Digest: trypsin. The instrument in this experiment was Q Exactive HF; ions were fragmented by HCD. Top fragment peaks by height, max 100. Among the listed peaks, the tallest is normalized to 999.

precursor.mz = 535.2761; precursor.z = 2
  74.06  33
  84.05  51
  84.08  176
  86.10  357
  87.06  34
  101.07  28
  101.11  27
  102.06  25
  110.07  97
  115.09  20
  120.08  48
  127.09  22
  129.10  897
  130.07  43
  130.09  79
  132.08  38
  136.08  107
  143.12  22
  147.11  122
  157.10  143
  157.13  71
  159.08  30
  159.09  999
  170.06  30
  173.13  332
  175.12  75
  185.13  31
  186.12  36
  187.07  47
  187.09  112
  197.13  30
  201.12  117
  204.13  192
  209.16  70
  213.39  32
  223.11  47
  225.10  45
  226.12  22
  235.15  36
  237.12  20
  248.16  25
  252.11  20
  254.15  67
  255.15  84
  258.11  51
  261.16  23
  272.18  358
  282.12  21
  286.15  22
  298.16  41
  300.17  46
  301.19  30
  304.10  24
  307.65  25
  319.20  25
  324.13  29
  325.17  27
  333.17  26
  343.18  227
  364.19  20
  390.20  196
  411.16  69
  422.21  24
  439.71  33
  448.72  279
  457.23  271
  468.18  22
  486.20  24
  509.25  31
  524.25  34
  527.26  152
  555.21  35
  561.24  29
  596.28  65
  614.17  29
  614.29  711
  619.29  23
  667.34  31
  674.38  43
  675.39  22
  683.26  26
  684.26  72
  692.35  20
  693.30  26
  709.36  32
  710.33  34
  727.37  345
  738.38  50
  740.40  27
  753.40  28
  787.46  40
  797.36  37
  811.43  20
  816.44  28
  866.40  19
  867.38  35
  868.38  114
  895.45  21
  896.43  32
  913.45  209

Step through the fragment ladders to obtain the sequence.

The 2+ precursor at m/z 535.2761 corresponds to a neutral mass of 1068.538 Da.

We read the y series from the C-terminus, starting from water plus a proton (19.018):
y1 147.11: +128.09 = K
y2 204.13: +57.02 = G
y3 333.17: +129.04 = E
y4 390.20: +57.03 = G
y5 527.26: +137.06 = H
y6 614.29: +87.03 = S
y7 727.37: +113.08 = L/I
y8 913.45: +186.08 = W
Final y -> MH+: 156.09 = tentatively R, or G + V, order unknown

b series, N-terminal end first, starting from the mass of a proton (1.007):
b(n) 157.10: +156.09 = tentatively R, or G + V, order unknown
b(n) 343.18: +186.08 = W

From these steps alone: [156.09 Da]WLSHGEGK. Leu and Ile weigh the same, so both are written L.

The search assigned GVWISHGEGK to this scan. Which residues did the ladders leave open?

The gap of 156.09 is GV, calculated 156.090.
Total: 1068.535 Da calculated, 1068.538 Da from the precursor.

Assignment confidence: 99%
Peak identities: 159.09 [imm W], 129.10 [a2], 614.29 [y6], 272.18 [int. WI-CO], 86.10 [imm L/I], 727.37 [y7], 173.13 [int. IS-CO], 448.72 [y8-NH3++], 457.23 [y8++], 343.18 [b3], 913.45 [y8], 390.20 [y4], 204.13 [y2], 84.08 [imm K-NH3], 527.26 [y5], 157.10 [b2], 147.11 [y1], 201.12 [int. IS], 110.07 [imm H], 130.09 [y1-NH3], 411.16 [int. SHGE], 596.28 [y6-H2O], 84.05 [imm E-H2O], 187.07 [int. GE], 300.17 [int. WI], 225.10 [int. SH], 186.12 [y2-H2O], 709.36 [y7-H2O], 509.25 [y5-H2O], 159.08 [int. GE-CO], 324.13 [int. HGE], 101.11 [imm K], 325.17 [b3-H2O], 333.17 [y3], 307.65 [y6++], 102.06 [imm E], 286.15 [int. VW], 895.45 [y8-H2O], 282.12 [int. SHG], 364.19 [y7++]